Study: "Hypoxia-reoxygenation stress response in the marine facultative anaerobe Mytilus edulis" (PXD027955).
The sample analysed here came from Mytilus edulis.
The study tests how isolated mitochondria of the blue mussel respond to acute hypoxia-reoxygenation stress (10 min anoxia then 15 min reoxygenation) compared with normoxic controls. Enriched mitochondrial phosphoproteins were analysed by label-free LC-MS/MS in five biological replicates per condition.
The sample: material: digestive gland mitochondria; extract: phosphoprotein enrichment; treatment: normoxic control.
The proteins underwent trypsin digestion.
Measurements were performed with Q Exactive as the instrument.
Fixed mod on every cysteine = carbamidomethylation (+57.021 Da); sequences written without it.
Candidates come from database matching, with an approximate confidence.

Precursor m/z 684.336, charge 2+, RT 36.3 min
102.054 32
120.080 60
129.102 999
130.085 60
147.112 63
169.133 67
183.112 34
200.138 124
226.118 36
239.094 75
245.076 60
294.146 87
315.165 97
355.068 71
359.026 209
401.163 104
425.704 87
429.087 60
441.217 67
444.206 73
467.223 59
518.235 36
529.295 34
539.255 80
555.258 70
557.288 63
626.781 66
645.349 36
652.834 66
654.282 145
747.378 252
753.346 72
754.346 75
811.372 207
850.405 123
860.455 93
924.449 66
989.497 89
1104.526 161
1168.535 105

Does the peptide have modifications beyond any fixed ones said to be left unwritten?
Yes, it bears oxidation on M11.

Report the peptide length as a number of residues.
Residues: 12.

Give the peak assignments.
y1 +K at 147.112; y2 +M[Oxidation] at 294.146; y3 +F at 441.217; y4 +N at 555.258; y6 +AQ at 754.346; y7 +G at 811.372; y8 +I at 924.449; y10 +DE at 1168.535; b2 +AK at 200.138; b3 +D at 315.165; b4 +E at 444.206; b5 +I at 557.288; y1-H2O at 129.102; y1-NH3 at 130.085; y7-CH4SO at 747.378; y8-CH4SO at 860.455; y9-CH4SO at 989.497; y10-CH4SO at 1104.526; b2-NH3 at 183.112; a5 at 529.295; immonium E at 102.054; immonium F at 120.080

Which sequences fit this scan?
- AKDEIGAQNFM[Oxidation]K (prob. 99%)

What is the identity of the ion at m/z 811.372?
The signal at m/z 811.372 is annotated y7: the last 7 residues (GAQNFMK), charge 1+.